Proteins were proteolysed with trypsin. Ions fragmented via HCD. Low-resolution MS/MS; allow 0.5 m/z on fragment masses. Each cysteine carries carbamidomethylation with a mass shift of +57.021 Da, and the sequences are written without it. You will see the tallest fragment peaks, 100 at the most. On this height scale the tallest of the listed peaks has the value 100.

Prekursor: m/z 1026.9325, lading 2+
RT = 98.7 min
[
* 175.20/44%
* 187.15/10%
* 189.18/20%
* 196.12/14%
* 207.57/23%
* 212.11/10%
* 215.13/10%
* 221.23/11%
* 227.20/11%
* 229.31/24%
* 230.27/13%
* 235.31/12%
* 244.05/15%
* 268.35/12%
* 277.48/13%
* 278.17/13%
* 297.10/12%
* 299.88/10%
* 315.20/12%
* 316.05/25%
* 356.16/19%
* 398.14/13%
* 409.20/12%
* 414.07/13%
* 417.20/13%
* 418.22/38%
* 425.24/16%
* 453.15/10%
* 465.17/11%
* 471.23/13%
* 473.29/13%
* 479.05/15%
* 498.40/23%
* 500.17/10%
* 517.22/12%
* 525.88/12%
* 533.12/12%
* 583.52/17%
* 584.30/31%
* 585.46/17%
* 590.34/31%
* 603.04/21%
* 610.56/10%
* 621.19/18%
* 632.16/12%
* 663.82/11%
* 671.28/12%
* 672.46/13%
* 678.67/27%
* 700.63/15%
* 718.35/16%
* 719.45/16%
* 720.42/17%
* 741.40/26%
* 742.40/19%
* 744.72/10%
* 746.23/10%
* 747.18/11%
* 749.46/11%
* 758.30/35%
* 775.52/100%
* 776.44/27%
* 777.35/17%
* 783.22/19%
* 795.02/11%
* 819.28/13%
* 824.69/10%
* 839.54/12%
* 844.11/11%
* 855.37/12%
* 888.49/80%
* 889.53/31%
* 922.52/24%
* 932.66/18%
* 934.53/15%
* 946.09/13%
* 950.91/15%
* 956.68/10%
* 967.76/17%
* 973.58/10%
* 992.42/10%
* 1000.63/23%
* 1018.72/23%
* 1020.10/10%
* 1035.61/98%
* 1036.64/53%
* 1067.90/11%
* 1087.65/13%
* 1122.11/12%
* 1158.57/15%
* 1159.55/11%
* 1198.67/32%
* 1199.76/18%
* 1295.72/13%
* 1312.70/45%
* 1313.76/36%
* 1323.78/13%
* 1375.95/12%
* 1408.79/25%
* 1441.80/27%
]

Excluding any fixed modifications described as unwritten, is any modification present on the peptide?
No modification to report.

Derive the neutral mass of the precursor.
2051.850 Da [(m/z − 1.00728) × 2].

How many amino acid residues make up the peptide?
A total of 17 residues.

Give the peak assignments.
{"y1": 175.20, "b2": 235.31, "y3": 418.22, "b4": 465.17, "a5": 584.30, "y5": 590.34, "y6": 718.35, "b6": 741.40, "y7": 775.52, "y7 isotope": 776.44, "y13^2+": 795.02, "b7": 855.37, "y8": 888.49, "y8 isotope": 889.53, "y9": 1035.61, "y9 isotope": 1036.64, "y10": 1198.67, "y10 isotope": 1199.76, "y11-17": 1295.72, "y11": 1312.70, "y11 isotope": 1313.76, "y12": 1441.80}

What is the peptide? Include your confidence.
FSDDFENYFIGQGDQDR, secure, 99%

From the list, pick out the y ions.
y1, y3, y5, y6, y7, y8, y9, y10, y11, y12 and y13.

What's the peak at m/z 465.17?
The ion b4 gives the peak at m/z 465.17; it corresponds to the first 4 residues (FSDD), charge 1+.

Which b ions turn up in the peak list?
b2, b4, b6 and b7.

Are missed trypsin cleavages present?
Missed cleavages: none.